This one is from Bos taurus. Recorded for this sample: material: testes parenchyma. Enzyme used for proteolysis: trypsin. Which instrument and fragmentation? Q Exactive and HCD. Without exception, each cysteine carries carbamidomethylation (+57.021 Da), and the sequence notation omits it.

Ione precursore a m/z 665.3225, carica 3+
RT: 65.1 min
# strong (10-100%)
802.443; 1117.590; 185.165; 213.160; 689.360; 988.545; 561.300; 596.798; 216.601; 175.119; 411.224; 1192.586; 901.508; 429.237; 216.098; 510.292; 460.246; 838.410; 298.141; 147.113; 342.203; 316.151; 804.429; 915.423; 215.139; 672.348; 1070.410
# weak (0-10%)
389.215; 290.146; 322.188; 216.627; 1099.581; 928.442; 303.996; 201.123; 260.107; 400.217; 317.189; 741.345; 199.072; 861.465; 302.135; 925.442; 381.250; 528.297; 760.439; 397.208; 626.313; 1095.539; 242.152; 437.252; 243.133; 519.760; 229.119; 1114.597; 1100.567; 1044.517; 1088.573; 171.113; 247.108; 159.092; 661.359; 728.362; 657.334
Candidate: MQQTEALPGPSLDQWHR - 90%
Modified residues: none; Mass error: -1.0 ppm; Bonds covered: 7 of 16; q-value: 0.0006
Assignments:
159.09	W immonium
175.12	y1
260.11	b2
519.76	y8²⁺
596.80	y10²⁺
626.31	y4
741.35	y5
1095.54	y9
1192.59	y10
Probably co-isolated: LVESVIQTAVDR, 2+, precursor 665.37. Ions: b2 213.16, y2 290.15, b3 342.20, y3 389.22, b4 429.24, y5 561.30, y6 689.36, y7 802.44, y8 901.51, y9 988.55, y10 1117.59